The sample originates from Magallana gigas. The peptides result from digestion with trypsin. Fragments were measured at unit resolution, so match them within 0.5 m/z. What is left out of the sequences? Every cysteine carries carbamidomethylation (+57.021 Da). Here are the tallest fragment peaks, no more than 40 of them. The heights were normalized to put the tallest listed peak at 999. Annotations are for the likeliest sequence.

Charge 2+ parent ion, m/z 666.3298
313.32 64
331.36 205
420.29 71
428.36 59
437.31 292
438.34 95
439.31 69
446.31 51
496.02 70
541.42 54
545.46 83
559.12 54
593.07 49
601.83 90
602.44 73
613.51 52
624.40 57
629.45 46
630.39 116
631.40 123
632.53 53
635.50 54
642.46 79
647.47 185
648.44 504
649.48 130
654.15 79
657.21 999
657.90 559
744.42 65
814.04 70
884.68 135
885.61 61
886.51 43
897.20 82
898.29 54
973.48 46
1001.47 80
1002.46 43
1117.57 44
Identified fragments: 331.36 (y(2) +RR), 446.31 (y(3) +D), 496.02 (y(8)++), 545.46 (y(9)++ +V), 601.83 (y(10)++ +I), 642.46 (b(6)), 1001.47 (b(9) +EDD), 313.32 (y(2)-H2O), 428.36 (y(3)-H2O), 744.42 (y(6)-NH3), 624.40 (b(6)-H2O), 657.21 (parent-H2O++), 1002.46 (b(9) isotope)
Plausible peptides:
#1 EIVTQAEDDRR	99%
Calculated mass: 1330.6477 Da
Mass error: -2.0 ppm
Intensity explained: 38%
Bond coverage: 6 of 10
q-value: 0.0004
Neutral mass: 1330.645 Da
Stretches of unproven order: T4-A6, E7-D8